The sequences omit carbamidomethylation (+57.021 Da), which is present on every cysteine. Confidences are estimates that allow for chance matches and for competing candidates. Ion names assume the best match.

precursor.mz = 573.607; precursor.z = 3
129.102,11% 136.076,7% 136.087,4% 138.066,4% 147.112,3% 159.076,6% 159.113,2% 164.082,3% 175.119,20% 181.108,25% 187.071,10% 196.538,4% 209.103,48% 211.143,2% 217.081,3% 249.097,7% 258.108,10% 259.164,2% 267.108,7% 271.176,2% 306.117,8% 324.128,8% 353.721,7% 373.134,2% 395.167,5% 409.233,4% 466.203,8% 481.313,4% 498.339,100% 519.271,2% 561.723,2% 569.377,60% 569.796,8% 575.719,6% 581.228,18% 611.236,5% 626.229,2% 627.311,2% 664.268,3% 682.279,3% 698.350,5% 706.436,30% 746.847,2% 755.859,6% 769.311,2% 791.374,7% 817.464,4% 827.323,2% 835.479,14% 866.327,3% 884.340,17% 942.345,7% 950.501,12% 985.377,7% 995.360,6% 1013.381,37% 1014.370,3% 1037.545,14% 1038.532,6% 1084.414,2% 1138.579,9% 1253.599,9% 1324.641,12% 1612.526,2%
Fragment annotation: int AD-CO 159.076 | y(1) 175.119 | a(2) 181.108 | int AD 187.071 | b(2) 209.103 | int PL 211.143 | int DT 217.081 | int EH-H2O 249.097 | int ADA 258.108 | int EH 267.108 | y(2)-NH3 271.176 | b(3)-H2O 306.117 | b(3) 324.128 | y(6) 2+ 353.721 | int DAAD 373.134 | b(4) 395.167 | y(7)-H2O 2+ 409.233 | b(5) 466.203 | y(4)-NH3 481.313 | y(4) 498.339 | y(9) 2+ 519.271 | y(5) 569.377 | y(10) 2+ 569.796 | b(11) 2+ 575.719 | b(6) 581.228 | b(12) 2+ 611.236 | y(11) 2+ 627.311 | b(7)-H2O 664.268 | b(7) 682.279 | y(13) 2+ 698.350 | y(6) 706.436 | y(14)-H2O 2+ 746.847 | y(14) 2+ 755.859 | b(8) 769.311 | y(15) 2+ 791.374 | y(7)-H2O 817.464 | y(7) 835.479 | b(9)-H2O 866.327 | b(9) 884.340 | y(8) 950.501 | b(10)-H2O 995.360 | b(10) 1013.381 | y(9) 1037.545 | y(10) 1138.579 | y(11) 1253.599 | y(12) 1324.641
What it could be:
1. HADAADTSDEHAPLLR 99%
Mods: none | Formula: C71H111N23O27 | Matched intensity: 89% | Backbone bonds with an ion: 13 of 15 | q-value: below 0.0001 | Taxon: Sordaria macrospora | Precursor neutral mass: 1717.799 Da | Residues whose order the peaks leave open: P13-L15

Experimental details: organism=Sordaria macrospora. Sample conditions: strain: R19027 (wild type); genotype: wild type; genome: PRJNA391581; material: mycelium; time: 7 days; medium: BMM liquid medium; method: trypsin digestion, pH 8. Digested with trypsin.